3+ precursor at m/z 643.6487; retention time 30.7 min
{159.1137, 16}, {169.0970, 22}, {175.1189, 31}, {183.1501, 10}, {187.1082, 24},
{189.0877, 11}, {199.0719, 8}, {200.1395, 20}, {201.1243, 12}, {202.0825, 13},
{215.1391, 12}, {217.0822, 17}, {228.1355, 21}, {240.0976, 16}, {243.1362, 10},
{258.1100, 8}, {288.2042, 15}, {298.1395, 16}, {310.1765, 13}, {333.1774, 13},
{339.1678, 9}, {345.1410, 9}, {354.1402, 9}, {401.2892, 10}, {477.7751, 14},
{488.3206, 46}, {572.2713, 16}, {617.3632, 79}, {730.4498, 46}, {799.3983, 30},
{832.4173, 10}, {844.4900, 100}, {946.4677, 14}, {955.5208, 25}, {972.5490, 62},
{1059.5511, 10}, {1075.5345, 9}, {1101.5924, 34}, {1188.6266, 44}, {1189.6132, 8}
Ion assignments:
* 310.18 = y2+ +YK
* 572.27 = y4+ +FD
* 799.40 = y6+ +NL
* 202.08 = b2+ +SN
* 298.14 = b3-NH3+
Best candidate: SNLKDEDNTINLFDYK, high
Modifications: none; Formula: C84H129N21O31; Explained intensity: 10%; Bond coverage: 4 of 15; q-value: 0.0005

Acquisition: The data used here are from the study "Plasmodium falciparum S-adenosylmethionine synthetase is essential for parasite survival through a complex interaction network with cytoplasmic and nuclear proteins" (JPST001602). Enzymatic digestion was performed using trypsin. Fragmented by HCD.